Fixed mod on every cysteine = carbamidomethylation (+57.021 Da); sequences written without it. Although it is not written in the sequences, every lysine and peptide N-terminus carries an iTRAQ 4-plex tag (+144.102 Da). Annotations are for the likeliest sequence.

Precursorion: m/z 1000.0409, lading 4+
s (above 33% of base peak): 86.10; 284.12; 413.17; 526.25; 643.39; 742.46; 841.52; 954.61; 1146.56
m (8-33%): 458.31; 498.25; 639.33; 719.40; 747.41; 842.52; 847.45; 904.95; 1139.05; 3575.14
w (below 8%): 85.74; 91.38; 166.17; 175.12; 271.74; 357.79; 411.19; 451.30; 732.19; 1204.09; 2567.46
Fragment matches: 175.12 y1 +R | 747.41 y15++ | 847.45 y17++ +AE | 904.95 y18++ +D | 1146.56 y22++ | 458.31 b3 +TVL | 643.39 b5 +GQ | 742.46 b6 +V | 841.52 b7 +V | 954.61 b8 +L | 284.12 PGE internal | 413.17 PGEE internal | 526.25 PGEEL internal | 639.33 PGEELL internal | 86.10 imm. L/I
Suggested sequence: TVLGQVVLPGEELLLPEQEDAEGPGGAVERPLSLNAR
Probability correct: 90%
Formula: C172[13C]3H290N47[15N]O58; Calculated mass: 3996.1290 Da; Precursor error: +1.4 ppm; Intensity explained: 84%; Bond coverage: 10 of 36; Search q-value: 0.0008; Precursor neutral mass: 3996.134 Da; Order not fixed by the main ion series: T1-L3, G4-Q5, P9-L15, P16-E19, A21-E22, G23-A36

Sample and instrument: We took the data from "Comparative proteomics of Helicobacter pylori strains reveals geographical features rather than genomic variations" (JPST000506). The sample: organism: Helicobacter pylori. Protease used: trypsin.